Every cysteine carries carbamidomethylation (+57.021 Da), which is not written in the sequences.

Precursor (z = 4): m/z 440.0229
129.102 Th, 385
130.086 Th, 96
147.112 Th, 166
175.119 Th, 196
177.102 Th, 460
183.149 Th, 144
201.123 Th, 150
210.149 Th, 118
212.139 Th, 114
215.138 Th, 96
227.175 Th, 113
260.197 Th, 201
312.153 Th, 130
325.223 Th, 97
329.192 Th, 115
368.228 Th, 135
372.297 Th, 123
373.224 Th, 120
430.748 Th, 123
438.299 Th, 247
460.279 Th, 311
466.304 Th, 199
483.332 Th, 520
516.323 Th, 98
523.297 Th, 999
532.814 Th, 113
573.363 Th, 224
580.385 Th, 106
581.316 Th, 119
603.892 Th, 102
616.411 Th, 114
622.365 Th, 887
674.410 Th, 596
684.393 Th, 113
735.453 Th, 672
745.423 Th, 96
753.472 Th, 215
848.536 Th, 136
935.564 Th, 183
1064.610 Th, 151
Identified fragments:
175.119,y1
523.297,y4
622.365,y5
735.453,y6
368.228,y6 2+
848.536,y7
935.564,y8
1064.610,y9
532.814,y9 2+
483.332,b4
580.385,b5
466.304,b4-NH3
201.123,internal-SL
227.175,internal-II
Potential peptides:
1. KIIQPLESLLVGYKR (99%)
Precursor mass error: +0.8 ppm
Matched intensity: 49%
Bond coverage: 9 of 14
Species: Candida albicans
Observed mass: 1756.062 Da

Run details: The biological source of the sample is Candida albicans. Sample conditions: strain: T0; genotype: wild type; material: cells; medium: YPD; time: exponential phase (OD 1.0-1.5). The sample was digested using trypsin. Spectra from Q Exactive.